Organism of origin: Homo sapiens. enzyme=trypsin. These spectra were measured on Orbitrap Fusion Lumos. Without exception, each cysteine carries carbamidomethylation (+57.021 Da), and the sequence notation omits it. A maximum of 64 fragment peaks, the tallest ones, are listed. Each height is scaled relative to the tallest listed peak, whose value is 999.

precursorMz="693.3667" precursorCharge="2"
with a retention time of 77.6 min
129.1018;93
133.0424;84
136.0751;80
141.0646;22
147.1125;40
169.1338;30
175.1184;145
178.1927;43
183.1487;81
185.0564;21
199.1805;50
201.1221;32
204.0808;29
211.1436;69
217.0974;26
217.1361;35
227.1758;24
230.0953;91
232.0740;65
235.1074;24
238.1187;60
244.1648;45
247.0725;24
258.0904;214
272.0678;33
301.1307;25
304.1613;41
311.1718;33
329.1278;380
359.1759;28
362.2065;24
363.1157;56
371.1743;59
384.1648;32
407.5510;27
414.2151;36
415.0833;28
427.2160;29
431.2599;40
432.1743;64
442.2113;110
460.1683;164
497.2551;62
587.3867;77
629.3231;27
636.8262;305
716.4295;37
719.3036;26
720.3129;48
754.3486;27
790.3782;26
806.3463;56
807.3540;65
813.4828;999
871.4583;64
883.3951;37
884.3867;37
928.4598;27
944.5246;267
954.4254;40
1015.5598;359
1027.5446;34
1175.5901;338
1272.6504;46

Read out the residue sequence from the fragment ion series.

The precursor sits at m/z 693.3667 with charge 2+, so the neutral mass is 1384.719 Da.

y ladder as read from the C-terminus, with water plus a proton (19.018) as the base:
y1 175.1184: +156.1006 = R
y? 587.3867: +412.2683 = unidentified residues
y? 716.4295: +129.0428 = E
y? 813.4828: +97.0533 = P
y? 944.5246: +131.0418 = M
y? 1015.5598: +71.0352 = A
y? 1175.5901: +160.0303 = C(+57.02)
y? 1272.6504: +97.0603 = P
Gap from the last y ion to MH+: 113.08 = L/I

b series, read from the N-terminus, beginning at a proton (1.007):
b2 211.1436: +210.1363 = a gap consistent with L/I + P
b3 371.1743: +160.0307 = C(+57.02)
b4 442.2113: +71.0370 = A

Together the steps give LPCAMPE[412.2683 Da]R, with each open stretch written as its mass. Mass does not tell L from I, so L stands for either.

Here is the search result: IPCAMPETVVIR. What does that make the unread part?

Gap 412.2683 -> TVVI (412.269)
Its calculated mass is 1384.721 Da, and the precursor gives 1384.719.

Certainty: secure, 99%
Ions assigned: y1 (175.1184), y5 (587.3867), y6 (716.4295), y7 (813.4828), y8 (944.5246), y9 (1015.5598), y10 (1175.5901), y11 (1272.6504), y11 2+ (636.8262), b2 (211.1436), b3 (371.1743), b4 (442.2113), a2 (183.1487), a4 (414.2151), TV internal (201.1221), CA-CO internal (204.0808), PC-CO internal (230.0953), CA internal (232.0740), PC internal (258.0904), PCA internal (329.1278), CAM internal (363.1157), PETV internal (427.2160), PCAM internal (460.1683), imm(C(cam)) (133.0424)